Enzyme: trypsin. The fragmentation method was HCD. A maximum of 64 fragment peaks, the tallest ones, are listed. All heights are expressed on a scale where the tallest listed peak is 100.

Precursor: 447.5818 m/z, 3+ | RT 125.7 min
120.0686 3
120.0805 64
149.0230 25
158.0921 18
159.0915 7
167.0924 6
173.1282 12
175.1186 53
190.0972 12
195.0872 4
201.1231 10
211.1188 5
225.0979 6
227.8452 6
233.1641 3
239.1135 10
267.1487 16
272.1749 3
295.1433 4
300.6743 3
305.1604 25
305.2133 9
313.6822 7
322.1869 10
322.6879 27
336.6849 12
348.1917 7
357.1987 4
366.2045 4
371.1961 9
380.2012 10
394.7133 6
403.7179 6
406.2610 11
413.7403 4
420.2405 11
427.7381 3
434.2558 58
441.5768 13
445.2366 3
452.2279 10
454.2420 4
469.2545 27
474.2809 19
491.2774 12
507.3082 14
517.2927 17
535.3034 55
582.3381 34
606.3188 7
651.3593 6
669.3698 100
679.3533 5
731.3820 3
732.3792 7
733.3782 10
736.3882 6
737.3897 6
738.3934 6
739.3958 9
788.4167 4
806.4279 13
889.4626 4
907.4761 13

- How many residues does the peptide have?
  Peptide length = 8 residues.

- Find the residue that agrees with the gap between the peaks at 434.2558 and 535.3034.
  The peaks are 101.0476 apart, matching threonine (T) with residue mass 101.0477.

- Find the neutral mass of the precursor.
  1339.724 Da = 3 × (m/z − 1.00728).

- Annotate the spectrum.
  175.12 = y1; 322.19 = y2; 469.25 = y3; 582.34 = y4; 669.37 = y5; 806.43 = y6; 403.72 = y6²⁺; 907.48 = y7; 454.24 = y7²⁺; 434.26 = b1; 535.30 = b2; 336.68 = b3²⁺; 380.20 = b4²⁺; 158.09 = y1-NH3; 305.16 = y2-NH3; 452.23 = y3-NH3; 651.36 = y5-H2O; 788.42 = y6-H2O; 394.71 = y6-H2O²⁺; 889.46 = y7-H2O; 445.24 = y7-H2O²⁺; 517.29 = b2-H2O; 371.20 = b4-H2O²⁺; 427.74 = b5-H2O²⁺; 406.26 = a1; 507.31 = a2; 441.58 = p-H2O³⁺; 173.13 = internal-SL-CO; 201.12 = internal-SL; 211.12 = internal-TH-CO; 225.10 = internal-HS; 239.11 = internal-TH; 267.15 = internal-FF-CO; 295.14 = internal-FF; 348.19 = internal-SLF; 120.08 = Imm-F; 305.21 = cleaved tag

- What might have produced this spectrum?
  1. (tmtpro)-ETHSLFFR: secure

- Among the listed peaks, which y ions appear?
  y1, y2, y3, y4, y5, y6 and y7.

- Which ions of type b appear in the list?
  b1, b2, b3 and b4.

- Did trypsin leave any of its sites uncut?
  The peptide contains none.